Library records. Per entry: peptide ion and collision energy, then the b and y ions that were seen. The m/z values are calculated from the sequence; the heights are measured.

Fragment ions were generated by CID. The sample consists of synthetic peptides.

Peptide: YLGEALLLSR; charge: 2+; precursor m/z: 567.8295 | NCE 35
175.119:0.02 [y1]
262.151:0.13 [y2]
277.155:0.22 [b2]
301.205:0.01 [y5++]
334.176:0.02 [b3]
375.235:0.18 [y3]
401.245:0.01 [y7++]
429.756:0.01 [y8++]
463.219:0.10 [b4]
486.298:0.02 [y9++]
488.319:0.21 [y4]
534.256:0.07 [b5]
601.403:0.17 [y5]
647.340:0.11 [b6]
672.440:0.22 [y6]
760.424:0.14 [b7]
801.483:0.06 [y7]
858.504:1.00 [y8]
873.508:0.14 [b8]
960.540:0.02 [b9]
971.588:0.03 [y9]

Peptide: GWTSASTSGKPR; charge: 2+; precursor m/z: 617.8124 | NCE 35
175.119:0.01 [y1]
244.108:0.14 [b2]
272.172:0.22 [y2]
323.188:0.01 [y6++]
345.156:0.07 [b3]
366.704:0.03 [y7++]
400.267:0.05 [y3]
402.222:0.04 [y8++]
432.188:0.04 [b4]
445.738:0.25 [y9++]
457.288:0.16 [y4]
482.230:0.07 [b10++]
496.262:1.00 [y10++]
503.225:0.10 [b5]
544.320:0.33 [y5]
589.302:0.15 [y11++]
590.257:0.16 [b6]
645.368:0.30 [y6]
691.305:0.02 [b7]
732.400:0.69 [y7]
778.337:0.05 [b8]
803.437:0.34 [y8]
835.358:0.07 [b9]
890.469:0.38 [y9]
963.453:0.08 [b10]
991.517:0.46 [y10]
1060.506:0.03 [b11]

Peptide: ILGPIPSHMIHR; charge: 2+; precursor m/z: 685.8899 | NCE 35
227.175:0.01 [b2]
284.197:0.01 [b3]
312.178:0.05 [y2]
381.250:0.08 [b4]
390.700:0.01 [y6++]
408.242:0.01 [b8++]
425.262:0.05 [y3]
439.227:0.27 [y7++]
494.334:0.09 [b5]
495.769:0.04 [y8++]
530.305:0.01 [b10++]
544.295:0.11 [y9++]
556.302:0.06 [y4]
591.386:0.01 [b6]
598.834:0.01 [b11++]
629.348:0.16 [y11++]
678.419:0.03 [b7]
693.361:0.05 [y5]
780.393:0.05 [y6]
815.477:0.02 [b8]
877.446:1.00 [y7]
946.518:0.04 [b9]
990.530:0.02 [y8]
1059.602:0.05 [b10]
1087.583:0.04 [y9]
1144.604:0.12 [y10]
1196.661:0.07 [b11]
1257.688:0.01 [y11]

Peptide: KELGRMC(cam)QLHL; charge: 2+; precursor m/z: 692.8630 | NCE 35
258.145:0.01 [b2]
269.161:0.12 [y2]
358.200:0.01 [b6++]
371.229:0.03 [b3]
382.245:0.05 [y3]
401.191:0.03 [y6++]
428.250:0.04 [b4]
438.215:0.01 [b7++]
479.241:0.03 [y7++]
502.244:0.02 [b8++]
510.303:0.02 [y4]
558.786:0.07 [b9++]
564.294:0.17 [y9++]
584.352:0.03 [b5]
627.316:1.00 [b10++]
628.816:0.24 [y10++]
670.334:0.15 [y5]
715.392:0.02 [b6]
801.375:0.02 [y6]
875.423:0.01 [b7]
957.476:0.28 [y7]
1003.481:0.08 [b8]
1014.497:0.07 [y8]
1116.565:0.30 [b9]
1127.581:0.07 [y9]
1256.624:0.06 [y10]

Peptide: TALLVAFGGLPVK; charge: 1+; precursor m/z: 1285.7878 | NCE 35
399.260:0.03 [b4]
456.318:0.11 [y4]
498.329:0.08 [b5]
513.340:0.18 [y5]
569.366:0.12 [b6]
570.361:0.47 [y6]
716.434:0.13 [b7]
717.429:0.76 [y7]
773.456:0.14 [b8]
788.466:0.59 [y8]
830.477:1.00 [b9]
887.535:0.21 [y9]
943.561:0.50 [b10]
1000.619:0.16 [y10]
1040.614:0.06 [b11]
1113.703:0.18 [y11]
1139.682:0.07 [b12]
1184.740:0.04 [y12]